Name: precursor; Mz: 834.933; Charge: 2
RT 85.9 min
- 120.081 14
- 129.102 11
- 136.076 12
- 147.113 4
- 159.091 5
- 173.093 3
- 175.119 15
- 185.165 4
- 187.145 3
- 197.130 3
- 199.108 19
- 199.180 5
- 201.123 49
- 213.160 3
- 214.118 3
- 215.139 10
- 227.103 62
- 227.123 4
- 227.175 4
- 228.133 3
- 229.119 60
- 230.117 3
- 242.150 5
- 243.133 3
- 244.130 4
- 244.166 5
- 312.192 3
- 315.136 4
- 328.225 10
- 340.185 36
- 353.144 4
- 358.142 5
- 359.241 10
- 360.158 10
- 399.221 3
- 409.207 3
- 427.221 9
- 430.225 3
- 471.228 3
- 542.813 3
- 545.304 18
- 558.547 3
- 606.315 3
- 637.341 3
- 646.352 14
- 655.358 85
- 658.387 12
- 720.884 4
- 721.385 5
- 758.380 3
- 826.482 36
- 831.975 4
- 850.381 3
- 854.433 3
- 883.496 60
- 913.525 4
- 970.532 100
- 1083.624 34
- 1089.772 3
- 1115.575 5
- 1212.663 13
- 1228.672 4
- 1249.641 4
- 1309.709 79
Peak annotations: 175.119: y1, 199.108: internal PE-CO, 201.123: a2, 215.139: internal EL-CO, 227.103: internal PE, 229.119: b2, 242.150: internal ALG, 243.133: internal EL, 340.185: internal PEL, 358.142: internal MPE, 359.241: y3, 360.158: b3, 427.221: internal PELS, 471.228: internal LMPE, 545.304: y5, 646.352: y13-H2O 2+, 655.358: y13 2+, 658.387: y6, 720.884: y14 2+, 721.385: y14 2+ 13C, 826.482: y8, 883.496: y9, 970.532: y10, 1083.624: y11, 1212.663: y12, 1309.709: y13
Peptide: DLMPELSGPALGEALR (prob. 99%)
Modifications: none | Formula: C72H121N19O24S | Theoretical neutral mass: 1667.8553 Da | Matched intensity: 82% | From protein: Polynucleotide adenylyltransferase region (Pden_2575, A1B568) | Residues: 344-359 | Species: Paracoccus denitrificans | Observed mass: 1667.851 Da | Residues whose order the peaks leave open: D1-L2, P9-A10, G12-E13, A14-L15

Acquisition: The sample comes from Paracoccus denitrificans SD1. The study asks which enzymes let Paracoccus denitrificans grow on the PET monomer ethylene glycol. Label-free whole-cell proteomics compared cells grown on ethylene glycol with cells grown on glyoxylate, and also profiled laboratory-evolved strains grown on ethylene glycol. Protease for the digest: trypsin. Run on Orbitrap Exploris 480, fragmented with HCD.